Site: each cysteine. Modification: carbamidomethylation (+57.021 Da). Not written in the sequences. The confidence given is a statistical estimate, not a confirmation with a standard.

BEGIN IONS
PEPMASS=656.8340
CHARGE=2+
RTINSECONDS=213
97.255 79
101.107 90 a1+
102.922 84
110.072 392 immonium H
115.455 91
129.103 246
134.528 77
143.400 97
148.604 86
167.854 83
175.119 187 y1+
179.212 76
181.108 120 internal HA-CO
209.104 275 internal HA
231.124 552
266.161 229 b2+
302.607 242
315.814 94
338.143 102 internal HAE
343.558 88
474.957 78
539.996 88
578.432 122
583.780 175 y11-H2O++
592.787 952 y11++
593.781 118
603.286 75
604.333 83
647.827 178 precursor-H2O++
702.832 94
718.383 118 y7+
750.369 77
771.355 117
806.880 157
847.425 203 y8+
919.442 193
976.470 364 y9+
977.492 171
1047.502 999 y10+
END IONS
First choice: KHAEENGASITR - very strong
Modifications: none
Formula: C53H89N19O20
Share of listed intensity explained: 57%
Backbone bonds with an ion: 6 of 11
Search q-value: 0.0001
From protein: Large ribosomal subunit protein uL3 (ASPBRDRAFT_192519, A0A1L9UXM0)
Residues: 161-172
Taxon: Aspergillus brasiliensis
Observed mass: 1311.653 Da

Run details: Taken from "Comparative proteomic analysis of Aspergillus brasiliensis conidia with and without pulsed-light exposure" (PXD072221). The sample under study is from Aspergillus brasiliensis CBS 101740. The digesting enzyme was trypsin. The instrument was Q Exactive HF.